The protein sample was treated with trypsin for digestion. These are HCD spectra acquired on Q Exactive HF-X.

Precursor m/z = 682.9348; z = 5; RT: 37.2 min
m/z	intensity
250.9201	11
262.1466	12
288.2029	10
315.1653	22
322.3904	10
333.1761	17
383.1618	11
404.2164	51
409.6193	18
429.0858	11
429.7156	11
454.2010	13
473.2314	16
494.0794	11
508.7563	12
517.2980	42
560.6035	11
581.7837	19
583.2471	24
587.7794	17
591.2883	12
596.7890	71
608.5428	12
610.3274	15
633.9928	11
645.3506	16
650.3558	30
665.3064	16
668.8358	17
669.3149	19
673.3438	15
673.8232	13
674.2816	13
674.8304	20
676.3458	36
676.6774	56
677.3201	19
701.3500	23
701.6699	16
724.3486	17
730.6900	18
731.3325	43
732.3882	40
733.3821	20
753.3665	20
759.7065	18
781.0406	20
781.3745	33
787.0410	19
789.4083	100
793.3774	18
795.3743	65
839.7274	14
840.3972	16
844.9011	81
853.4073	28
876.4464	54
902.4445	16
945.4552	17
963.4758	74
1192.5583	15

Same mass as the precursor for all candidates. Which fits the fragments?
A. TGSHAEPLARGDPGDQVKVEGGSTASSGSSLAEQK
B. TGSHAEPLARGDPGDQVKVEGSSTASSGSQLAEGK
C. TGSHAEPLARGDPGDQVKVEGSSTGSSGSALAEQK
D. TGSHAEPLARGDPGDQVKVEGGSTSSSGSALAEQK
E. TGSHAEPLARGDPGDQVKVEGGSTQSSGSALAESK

Best fit: B
Ion types: b and y; matched: 12 for A, 19 for B, 12 for C, 12 for D and 11 for E.

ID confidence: very strong, 99%
Peak identities: y3-18 at 315.17; y3 at 333.18; b4 at 383.16; y4 at 404.22; y9-18^2+ at 429.72; b5 at 454.20; y10-18^2+ at 473.23; y11-18^2+ at 508.76; y5 at 517.30; b6 at 583.25; b12-18^2+ at 587.78; b12^2+ at 596.79; PLARGD internal at 610.33; y6 at 645.35; b14-17^2+ at 665.31; b14^2+ at 673.82; y15-18^2+ at 674.83; b21^3+ at 701.35; b15^2+ at 731.33; y7 at 732.39; y8 at 789.41; b8 at 793.38; b16^2+ at 795.37; b17^2+ at 844.90; y18-17^2+ at 853.41; y9 at 876.45; y19-18^2+ at 902.44; y10-18 at 945.46; y10 at 963.48; b12 at 1192.56